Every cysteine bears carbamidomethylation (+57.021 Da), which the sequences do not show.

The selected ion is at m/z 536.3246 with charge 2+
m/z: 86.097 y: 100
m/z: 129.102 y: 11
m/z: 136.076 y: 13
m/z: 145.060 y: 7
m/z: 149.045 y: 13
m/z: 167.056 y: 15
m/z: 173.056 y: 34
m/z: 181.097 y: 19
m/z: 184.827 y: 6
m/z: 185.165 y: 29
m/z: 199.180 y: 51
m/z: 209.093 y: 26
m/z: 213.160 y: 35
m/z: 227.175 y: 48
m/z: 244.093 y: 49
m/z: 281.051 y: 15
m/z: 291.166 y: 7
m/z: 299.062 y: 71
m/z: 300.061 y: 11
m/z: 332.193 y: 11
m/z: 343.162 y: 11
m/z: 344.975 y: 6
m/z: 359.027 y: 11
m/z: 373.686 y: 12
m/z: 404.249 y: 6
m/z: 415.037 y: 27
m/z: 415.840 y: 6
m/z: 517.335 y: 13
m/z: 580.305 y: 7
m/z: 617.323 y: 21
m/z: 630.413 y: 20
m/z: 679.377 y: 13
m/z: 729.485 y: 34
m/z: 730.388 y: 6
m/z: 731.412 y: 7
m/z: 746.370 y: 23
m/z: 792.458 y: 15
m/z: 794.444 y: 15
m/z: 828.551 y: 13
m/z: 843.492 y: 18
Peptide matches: {"DGAVVLLLGSK": "confident, 99%"}
Modified residues: none
Molecular formula: C48H86N12O15
Theoretical neutral mass: 1070.6336 Da
Precursor mass error: +1.0 ppm
Matched intensity: 36%
Cleavages seen: 7 of 10
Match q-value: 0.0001
Protein: Ubiquitin carboxyl-terminal hydrolase (Usp14, Q9VKZ8)
Species: Drosophila melanogaster
Peak identities: 291.166 y3, 404.249 y4, 517.335 y5, 630.413 y6, 729.485 y7, 828.551 y8, 173.056 b2, 244.093 b3, 343.162 b4, 129.102 y1-18, 145.060 a2, 86.097 imm L/I

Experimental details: The material is from Drosophila melanogaster. Recorded for this sample: material: flight muscle. Digestion of the proteins employed trypsin. How were the spectra acquired? On Q Exactive HF, using HCD.